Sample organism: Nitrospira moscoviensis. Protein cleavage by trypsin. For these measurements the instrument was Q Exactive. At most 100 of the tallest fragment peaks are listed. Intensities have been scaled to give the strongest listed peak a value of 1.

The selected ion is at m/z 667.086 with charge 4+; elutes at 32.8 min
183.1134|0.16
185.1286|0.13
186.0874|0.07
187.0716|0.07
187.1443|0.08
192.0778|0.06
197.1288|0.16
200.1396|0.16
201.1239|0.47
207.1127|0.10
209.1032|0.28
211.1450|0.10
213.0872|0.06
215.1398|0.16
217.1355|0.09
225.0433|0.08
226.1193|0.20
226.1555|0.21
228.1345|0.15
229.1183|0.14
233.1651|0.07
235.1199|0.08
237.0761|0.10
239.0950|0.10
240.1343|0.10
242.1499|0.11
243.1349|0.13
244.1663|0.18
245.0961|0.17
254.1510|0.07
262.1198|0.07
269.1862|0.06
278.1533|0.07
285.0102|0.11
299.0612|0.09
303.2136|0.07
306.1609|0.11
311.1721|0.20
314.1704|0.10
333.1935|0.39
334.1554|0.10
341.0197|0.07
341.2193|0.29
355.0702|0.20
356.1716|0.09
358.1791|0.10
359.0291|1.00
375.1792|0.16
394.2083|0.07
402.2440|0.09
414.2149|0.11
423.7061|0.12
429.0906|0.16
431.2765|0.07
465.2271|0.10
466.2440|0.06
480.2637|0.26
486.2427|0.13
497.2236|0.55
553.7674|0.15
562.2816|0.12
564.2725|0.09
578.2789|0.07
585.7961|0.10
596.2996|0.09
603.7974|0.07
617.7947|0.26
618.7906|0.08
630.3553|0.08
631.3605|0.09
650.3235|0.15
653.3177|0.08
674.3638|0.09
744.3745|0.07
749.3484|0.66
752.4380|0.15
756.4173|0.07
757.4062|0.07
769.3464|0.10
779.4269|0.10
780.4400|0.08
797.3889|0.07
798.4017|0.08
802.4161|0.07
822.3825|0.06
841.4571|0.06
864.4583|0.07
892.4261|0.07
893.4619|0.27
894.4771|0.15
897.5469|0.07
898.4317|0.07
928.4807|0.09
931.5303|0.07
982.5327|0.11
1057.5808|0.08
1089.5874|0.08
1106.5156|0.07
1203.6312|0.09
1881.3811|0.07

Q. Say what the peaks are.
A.
ion	m/z
y2	333.1935
y3	480.2637
y5	779.4269
y6	893.4619
y8	1089.5874
y10	1203.6312
b2	209.1032
b3	356.1716
b5	564.2725
b7	749.3484
b7++	375.1792
b8++	423.7061
b9++	497.2236
b10	1106.5156
b10++	553.7674
b11++	617.7947
int GPV	254.1510
int PVN	311.1721
int LQV	341.2193
int PM[Oxidation]L	358.1791
int NIW	414.2149
int QPM[Oxidation]L	486.2427
int PVNIWF	757.4062

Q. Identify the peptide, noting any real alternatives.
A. AHFAHGQPM[Oxidation]LQVEGGPVNIWFWK
Reliability: 0.99
Other contenders: none close